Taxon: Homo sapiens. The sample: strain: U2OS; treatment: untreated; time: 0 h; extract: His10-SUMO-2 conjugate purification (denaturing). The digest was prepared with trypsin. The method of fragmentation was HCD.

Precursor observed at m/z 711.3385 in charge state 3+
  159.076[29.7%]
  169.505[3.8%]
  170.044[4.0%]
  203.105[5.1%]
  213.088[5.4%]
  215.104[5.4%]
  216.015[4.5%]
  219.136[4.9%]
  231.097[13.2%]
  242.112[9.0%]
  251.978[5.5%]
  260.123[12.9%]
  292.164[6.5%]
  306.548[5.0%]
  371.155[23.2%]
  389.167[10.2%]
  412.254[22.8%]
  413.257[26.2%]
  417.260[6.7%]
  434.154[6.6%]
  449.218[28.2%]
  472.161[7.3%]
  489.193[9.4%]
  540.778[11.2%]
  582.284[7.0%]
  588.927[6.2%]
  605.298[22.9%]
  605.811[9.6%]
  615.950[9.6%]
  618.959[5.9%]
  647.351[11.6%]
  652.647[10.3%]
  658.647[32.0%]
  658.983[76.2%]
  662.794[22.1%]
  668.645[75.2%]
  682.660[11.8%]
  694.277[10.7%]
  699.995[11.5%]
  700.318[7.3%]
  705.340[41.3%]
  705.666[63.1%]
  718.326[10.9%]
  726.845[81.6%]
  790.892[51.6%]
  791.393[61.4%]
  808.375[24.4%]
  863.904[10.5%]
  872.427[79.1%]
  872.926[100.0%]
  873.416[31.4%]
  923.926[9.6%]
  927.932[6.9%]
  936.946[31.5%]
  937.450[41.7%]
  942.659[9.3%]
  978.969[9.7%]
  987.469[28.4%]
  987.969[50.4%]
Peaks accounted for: 159.076 is b2; 203.105 is internal TE-CO; 213.088 is internal TE-H2O; 231.097 is internal TE; 242.112 is b3-H2O; 260.123 is b3; 292.164 is internal YK; 371.155 is b4-H2O; 389.167 is b4; 417.260 is y3; 540.778 is y8 2+; 605.298 is y9 2+; 658.647 is y15 3+; 705.340 is parent-H2O 3+; 705.666 is parent-NH3 3+; 718.326 is y11-NH3 2+; 726.845 is y11 2+; 790.892 is y12 2+; 791.393 is y12 2+ isotope; 863.904 is y13-NH3 2+; 872.427 is y13 2+; 872.926 is y13 2+ isotope; 936.946 is y14 2+; 937.450 is y14 2+ isotope; 987.469 is y15 2+; 987.969 is y15 2+ isotope
Shortlist:
#1 SATEYKNEEYQRSERNK (confidence 99%)
Theoretical neutral mass: 2130.9930 Da
Precursor mass error: +0.3 ppm
Explained intensity: 63%
Protein's organism: Homo sapiens
Stretches of unproven order: S1-A2, N7-E8, Y10-E14, R15-K17